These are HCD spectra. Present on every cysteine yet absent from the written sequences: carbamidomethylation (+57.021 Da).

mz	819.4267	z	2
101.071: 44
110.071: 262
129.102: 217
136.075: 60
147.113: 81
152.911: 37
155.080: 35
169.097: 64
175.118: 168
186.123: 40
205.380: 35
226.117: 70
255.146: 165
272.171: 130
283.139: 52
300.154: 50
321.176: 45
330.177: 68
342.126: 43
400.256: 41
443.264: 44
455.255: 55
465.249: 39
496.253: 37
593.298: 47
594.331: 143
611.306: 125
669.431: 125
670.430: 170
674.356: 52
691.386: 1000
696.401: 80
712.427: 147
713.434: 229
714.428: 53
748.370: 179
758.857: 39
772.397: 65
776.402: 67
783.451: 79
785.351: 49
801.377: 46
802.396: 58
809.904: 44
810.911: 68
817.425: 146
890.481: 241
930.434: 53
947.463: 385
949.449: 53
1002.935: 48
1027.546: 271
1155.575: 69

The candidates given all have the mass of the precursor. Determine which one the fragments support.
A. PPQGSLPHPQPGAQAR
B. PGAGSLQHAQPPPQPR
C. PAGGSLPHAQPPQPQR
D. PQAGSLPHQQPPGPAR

Option B: PGAGSLQHAQPPPQPR. How many b and y ions does each candidate match? 1 for A, 11 for B, 4 for C and 3 for D.

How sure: 0.99
Fragment matches:
* 175.118 = y(1)
* 272.171 = y(2)
* 594.331 = y(5)
* 691.386 = y(6)
* 890.481 = y(8)
* 1027.546 = y(9)
* 155.080 = b(2)
* 226.117 = b(3)
* 283.139 = b(4)
* 748.370 = b(8)
* 947.463 = b(10)
* 255.146 = y(2)-17
* 674.356 = y(6)-17
* 593.298 = b(7)-18
* 930.434 = b(10)-17
* 810.911 = prec-17^2
* 101.071 = Imm-Q
* 110.071 = Imm-H